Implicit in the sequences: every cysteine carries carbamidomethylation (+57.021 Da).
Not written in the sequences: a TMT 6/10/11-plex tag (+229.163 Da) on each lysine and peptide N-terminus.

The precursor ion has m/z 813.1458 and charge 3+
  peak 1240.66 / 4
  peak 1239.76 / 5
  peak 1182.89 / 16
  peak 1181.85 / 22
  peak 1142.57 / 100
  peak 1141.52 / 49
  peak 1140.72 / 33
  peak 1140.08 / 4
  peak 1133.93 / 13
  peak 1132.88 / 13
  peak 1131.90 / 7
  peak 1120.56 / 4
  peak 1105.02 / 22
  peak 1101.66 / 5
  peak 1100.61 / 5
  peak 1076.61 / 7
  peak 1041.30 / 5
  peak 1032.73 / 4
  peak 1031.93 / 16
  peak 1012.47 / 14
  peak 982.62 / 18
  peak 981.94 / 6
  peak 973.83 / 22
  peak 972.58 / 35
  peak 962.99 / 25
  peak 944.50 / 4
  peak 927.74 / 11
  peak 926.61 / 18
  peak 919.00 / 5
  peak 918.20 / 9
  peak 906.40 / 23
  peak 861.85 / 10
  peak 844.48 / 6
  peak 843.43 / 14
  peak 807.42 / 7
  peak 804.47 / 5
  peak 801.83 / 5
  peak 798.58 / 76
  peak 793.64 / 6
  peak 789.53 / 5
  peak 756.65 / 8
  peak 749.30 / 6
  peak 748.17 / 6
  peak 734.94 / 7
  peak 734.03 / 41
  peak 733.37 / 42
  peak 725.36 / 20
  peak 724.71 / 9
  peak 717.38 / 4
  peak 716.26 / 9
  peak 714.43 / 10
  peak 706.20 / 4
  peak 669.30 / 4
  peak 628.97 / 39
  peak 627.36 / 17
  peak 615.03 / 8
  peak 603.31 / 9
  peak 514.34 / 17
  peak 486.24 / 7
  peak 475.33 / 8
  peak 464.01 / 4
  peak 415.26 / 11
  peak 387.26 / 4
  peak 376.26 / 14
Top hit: GQVISEEQRPGTPLLQVK
Confidence: 99%
Other possibilities: none close
Modifications: only the fixed ones
Chemical formula: C102[13C]8H187N27[15N]2O32
Theoretical neutral mass: 2436.4106 Da
Share of listed intensity explained: 43%
Backbone bonds with an ion: 13 of 17
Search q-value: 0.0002
Order not shown by the fragments: P10-T12, P13-L15
Ions assigned:
ion	m/z
y11 2+	733.37
b9 2+	628.97
b7	972.58
y15 2+	962.99
y14 2+	906.40
y9	1181.85
y6	926.61
b4	627.36
b3	514.34
y9 13C	1182.89
b17 2+	1031.93
b6	843.43
y16 2+	1012.47
y1	376.26
b2	415.26
y6 13C	927.74
b5	714.43
y3	603.31
b15 2+	918.20
b12 2+	756.65
y2	475.33
y17 2+	1076.61
a3	486.24
b16 2+	981.94
b6 13C	844.48
b8	1100.61
a7	944.50
a2	387.26

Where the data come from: The sample was sourced from Paratrimastix pyriformis. Sample conditions: material: cells; tmt channels: differential centrifugation subcellular fractions (LOPIT). The digestion used trypsin. Fragmentation was carried out by CID, with Orbitrap Fusion as the instrument. Fragment tolerance: 0.5 m/z.